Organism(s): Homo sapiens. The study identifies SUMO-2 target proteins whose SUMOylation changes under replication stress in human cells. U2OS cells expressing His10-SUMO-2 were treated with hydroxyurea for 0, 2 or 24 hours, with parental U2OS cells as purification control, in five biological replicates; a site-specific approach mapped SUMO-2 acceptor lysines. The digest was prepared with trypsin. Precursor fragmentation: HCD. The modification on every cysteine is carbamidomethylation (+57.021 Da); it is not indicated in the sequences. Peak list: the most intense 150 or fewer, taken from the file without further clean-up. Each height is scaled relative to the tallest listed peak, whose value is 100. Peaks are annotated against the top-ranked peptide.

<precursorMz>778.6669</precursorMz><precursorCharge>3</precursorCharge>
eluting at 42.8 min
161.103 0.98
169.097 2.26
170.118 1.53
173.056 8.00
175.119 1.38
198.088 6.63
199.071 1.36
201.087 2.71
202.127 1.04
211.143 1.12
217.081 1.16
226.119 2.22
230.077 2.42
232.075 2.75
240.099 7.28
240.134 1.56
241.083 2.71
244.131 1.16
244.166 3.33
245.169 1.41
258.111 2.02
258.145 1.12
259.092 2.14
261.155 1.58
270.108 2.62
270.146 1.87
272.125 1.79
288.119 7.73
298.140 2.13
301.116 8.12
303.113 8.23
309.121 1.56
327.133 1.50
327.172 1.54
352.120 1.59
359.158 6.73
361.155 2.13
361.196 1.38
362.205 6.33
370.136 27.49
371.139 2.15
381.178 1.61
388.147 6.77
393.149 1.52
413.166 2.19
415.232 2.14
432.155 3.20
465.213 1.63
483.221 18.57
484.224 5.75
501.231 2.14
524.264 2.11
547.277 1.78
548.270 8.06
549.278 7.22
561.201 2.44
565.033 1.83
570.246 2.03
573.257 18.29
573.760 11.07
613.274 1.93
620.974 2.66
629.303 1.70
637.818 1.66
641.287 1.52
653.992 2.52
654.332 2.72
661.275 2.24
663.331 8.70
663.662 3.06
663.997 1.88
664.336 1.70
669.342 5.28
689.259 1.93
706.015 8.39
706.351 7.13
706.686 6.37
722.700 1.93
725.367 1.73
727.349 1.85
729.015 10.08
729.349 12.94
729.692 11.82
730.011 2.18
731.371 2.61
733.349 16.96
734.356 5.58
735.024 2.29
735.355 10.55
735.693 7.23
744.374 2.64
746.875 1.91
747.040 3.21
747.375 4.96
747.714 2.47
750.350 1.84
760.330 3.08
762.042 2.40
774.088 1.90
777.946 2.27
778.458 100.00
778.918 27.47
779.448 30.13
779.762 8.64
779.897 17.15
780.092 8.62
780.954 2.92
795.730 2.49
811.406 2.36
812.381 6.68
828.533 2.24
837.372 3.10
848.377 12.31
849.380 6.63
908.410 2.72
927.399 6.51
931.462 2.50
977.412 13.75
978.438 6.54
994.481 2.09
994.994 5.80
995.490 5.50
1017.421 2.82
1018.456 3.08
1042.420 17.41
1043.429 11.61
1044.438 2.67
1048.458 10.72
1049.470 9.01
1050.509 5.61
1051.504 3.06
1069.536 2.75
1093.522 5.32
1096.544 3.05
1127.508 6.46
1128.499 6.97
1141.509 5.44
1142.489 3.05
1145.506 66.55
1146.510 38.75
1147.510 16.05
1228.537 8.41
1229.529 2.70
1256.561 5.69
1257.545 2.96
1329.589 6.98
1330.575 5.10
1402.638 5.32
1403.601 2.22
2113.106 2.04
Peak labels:
y11 1145.506
y11 M+1 1146.510
b3-18 370.136
b4-18 483.221
y11^2 573.257
y7 733.349
y11 M+2 1147.510
y9 977.412
y8 848.377
y11^2 M+1 573.760
y10 1048.458
y10 M+1 1049.470
internal CAA 303.113
b2 301.116
y5 548.270
b1 173.056
internal GET 288.119
internal EQ-18 240.099
b3 388.147
y8 M+1 849.380
y11-18 1127.508
y3 362.205
b4-18 M+1 484.224
y7 M+1 734.356
internal CAAE 432.155
y16^2 837.372
internal CA 232.075
internal AE 201.087
internal EE-18 241.083
internal GET-18 270.108
internal PA 169.097
internal QP 226.119
internal PAED 413.166
b3-18 M+1 371.139
internal EE 259.092
b4 501.231
internal PAE 298.140
internal SIC 361.155
internal EQ 258.111
internal AAE 272.125
y2 261.155
y2-17 244.131
Top candidate: (carb)-EQSICAAEEQPAEDGQGETNK
ID confidence: 99%
Mods: carbamylation on the N-terminus
Calculated monoisotopic mass: 2332.9714 Da
Cleavages seen: 13 of 20
Precursor neutral mass: 2332.979 Da